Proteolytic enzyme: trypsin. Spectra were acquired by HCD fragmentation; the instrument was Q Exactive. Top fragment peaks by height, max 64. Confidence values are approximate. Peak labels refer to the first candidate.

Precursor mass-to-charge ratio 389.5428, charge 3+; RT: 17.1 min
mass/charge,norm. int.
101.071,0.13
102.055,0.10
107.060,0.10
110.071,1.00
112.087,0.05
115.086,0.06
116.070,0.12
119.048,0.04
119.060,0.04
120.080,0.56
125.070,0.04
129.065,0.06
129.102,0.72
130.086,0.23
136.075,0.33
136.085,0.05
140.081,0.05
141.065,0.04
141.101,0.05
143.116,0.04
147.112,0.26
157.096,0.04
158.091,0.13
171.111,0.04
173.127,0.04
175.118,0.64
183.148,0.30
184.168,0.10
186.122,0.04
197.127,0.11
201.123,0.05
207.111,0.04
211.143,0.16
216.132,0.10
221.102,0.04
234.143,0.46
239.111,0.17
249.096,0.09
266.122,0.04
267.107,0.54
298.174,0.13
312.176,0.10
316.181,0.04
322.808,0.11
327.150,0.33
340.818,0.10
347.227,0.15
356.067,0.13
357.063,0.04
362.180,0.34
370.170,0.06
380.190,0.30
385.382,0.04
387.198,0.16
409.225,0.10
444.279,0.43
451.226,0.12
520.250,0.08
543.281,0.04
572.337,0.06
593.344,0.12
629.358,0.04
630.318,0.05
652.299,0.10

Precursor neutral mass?
M = (m/z − 1.00728) × 3 = 1165.607 Da.

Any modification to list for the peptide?
Negative.

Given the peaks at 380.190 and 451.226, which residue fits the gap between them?
The match is alanine (A): gap 71.036, residue mass 71.037.

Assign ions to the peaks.
- 147.11: y(1)
- 234.14: y(2)
- 347.23: y(3)
- 444.28: y(4)
- 572.34: y(6)
- 629.36: y(7)
- 267.11: b(2)
- 380.19: b(3)
- 451.23: b(4)
- 652.30: b(7)
- 129.10: y(1)-H2O
- 130.09: y(1)-NH3
- 216.13: y(2)-H2O
- 249.10: b(2)-H2O
- 362.18: b(3)-H2O
- 520.25: b(5)-H2O
- 239.11: a(2)
- 101.07: GA-CO internal
- 129.07: GA internal
- 173.13: LS-CO internal
- 183.15: PL-CO internal
- 201.12: LS internal
- 211.14: PL internal
- 298.17: PLS internal
- 102.06: immonium E
- 110.07: immonium H

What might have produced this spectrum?
HEIASGGAPLSK [confident, 99%]

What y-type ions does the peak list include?
y1, y2, y3, y4, y6 and y7.

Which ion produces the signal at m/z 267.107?
m/z 267.107 corresponds to b(2), i.e. the first 2 residues (HE), charge 1+.